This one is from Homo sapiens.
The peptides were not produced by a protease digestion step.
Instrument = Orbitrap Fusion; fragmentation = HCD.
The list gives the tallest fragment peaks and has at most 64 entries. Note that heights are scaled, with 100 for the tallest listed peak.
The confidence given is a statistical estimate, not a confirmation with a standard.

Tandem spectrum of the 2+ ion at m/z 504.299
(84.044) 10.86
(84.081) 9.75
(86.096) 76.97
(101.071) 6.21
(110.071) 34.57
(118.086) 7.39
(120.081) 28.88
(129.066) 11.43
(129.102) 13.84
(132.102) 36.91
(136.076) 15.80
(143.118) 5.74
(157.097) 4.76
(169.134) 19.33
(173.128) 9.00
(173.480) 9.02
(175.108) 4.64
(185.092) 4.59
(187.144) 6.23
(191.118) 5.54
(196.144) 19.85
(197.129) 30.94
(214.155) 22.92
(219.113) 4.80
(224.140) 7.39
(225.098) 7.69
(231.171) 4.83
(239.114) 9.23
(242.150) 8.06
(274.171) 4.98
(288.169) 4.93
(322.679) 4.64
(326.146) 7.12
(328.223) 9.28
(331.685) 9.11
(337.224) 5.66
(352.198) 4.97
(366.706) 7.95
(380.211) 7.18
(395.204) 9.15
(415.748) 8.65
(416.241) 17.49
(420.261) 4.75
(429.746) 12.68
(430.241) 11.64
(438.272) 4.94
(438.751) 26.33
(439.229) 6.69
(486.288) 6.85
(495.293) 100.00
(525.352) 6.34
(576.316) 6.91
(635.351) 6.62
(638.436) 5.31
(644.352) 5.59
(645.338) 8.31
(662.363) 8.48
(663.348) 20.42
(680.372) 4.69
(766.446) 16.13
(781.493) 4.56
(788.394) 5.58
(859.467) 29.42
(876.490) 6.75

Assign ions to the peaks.
- 132.102: y1
- 231.171: y2
- 328.223: y3
- 766.446: y7
- 242.150: b2
- 680.372: b6
- 876.490: b8
- 438.751: b8++
- 635.351: y6-H2O
- 224.140: b2-H2O
- 337.224: b3-H2O
- 438.272: b4-H2O
- 576.316: b5-NH3
- 288.169: b5-H2O++
- 662.363: b6-H2O
- 663.348: b6-NH3
- 331.685: b6-H2O++
- 380.211: b7-H2O++
- 859.467: b8-NH3
- 429.746: b8-H2O++
- 430.241: b8-NH3++
- 101.071: a1
- 214.155: a2
- 495.293: parent-H2O++
- 157.097: int SP-CO
- 169.134: int PV-CO
- 185.092: int SP
- 197.129: int PV
- 225.098: int HS
- 239.114: int TH
- 326.146: int THS
- 352.198: int LTH
- 439.229: int LTHS
- 84.044: immonium Q-NH3
- 86.096: immonium L/I
- 110.071: immonium H

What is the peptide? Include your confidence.
QILTHSPVL (very strong)

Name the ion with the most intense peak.
The peak at m/z 495.293 is the ion parent-H2O++, which here means the whole peptide after loss of water.